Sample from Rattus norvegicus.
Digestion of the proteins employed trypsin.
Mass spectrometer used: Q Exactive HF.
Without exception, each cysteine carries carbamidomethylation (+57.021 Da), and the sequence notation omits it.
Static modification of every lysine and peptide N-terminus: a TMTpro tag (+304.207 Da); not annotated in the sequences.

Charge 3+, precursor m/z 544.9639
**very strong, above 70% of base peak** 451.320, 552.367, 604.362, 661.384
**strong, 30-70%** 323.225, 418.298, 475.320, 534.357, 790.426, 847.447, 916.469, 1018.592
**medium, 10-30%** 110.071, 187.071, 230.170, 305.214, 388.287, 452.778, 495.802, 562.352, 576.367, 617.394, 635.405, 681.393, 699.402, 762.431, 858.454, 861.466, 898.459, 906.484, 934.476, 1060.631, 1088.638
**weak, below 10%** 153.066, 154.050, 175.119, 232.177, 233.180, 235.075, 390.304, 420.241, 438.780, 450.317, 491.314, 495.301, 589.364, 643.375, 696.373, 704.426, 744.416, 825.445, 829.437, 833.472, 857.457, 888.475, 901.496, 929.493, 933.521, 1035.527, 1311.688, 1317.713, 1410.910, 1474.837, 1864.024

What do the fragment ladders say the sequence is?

Neutral precursor mass: 1631.870 Da, from m/z 544.9639 at charge 3+.

y ions read from the C-terminal end; the starting point is water plus a proton (19.018):
y1 451.320: +432.302 = K(+304.21)
y2 552.367: +101.047 = T
y3 699.402: +147.035 = M(+15.99)
Delta mass, final y ion to intact peptide (MH+): 933.48 = a gap (residues unknown)

Here is the b series, read from the N-terminus and starting from a proton (1.007):
b1 418.298: +417.291 = L/I with the terminal +304.21
b2 475.320: +57.022 = G
b3 604.362: +129.042 = E
b4 661.384: +57.022 = G
b5 790.426: +129.042 = E
b6 847.447: +57.021 = G
b7 934.476: +87.029 = S
Difference between MH+ less water and the last b ion: 680.39 = a gap (residues unknown)

The peptide assignment is LGEGEGSM[Oxidation]TK, for which the calculated mass is 1631.869 Da. The mass differences alone cannot distinguish L from I.

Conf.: high, 99%
Peak identities:
187.071	internal GE
235.075	internal SM[Oxidation]
305.214	intact tag
390.304	a1
418.298	b1
451.320	y1
475.320	b2
534.357	y2-H2O
552.367	y2
576.367	a3
604.362	b3
635.405	y3-CH4SO
643.375	b4-H2O
661.384	b4
681.393	y3-H2O
699.402	y3
762.431	a5
790.426	b5
825.445	y5-H2O
829.437	b6-H2O
847.447	b6
906.484	a7
916.469	b7-H2O
934.476	b7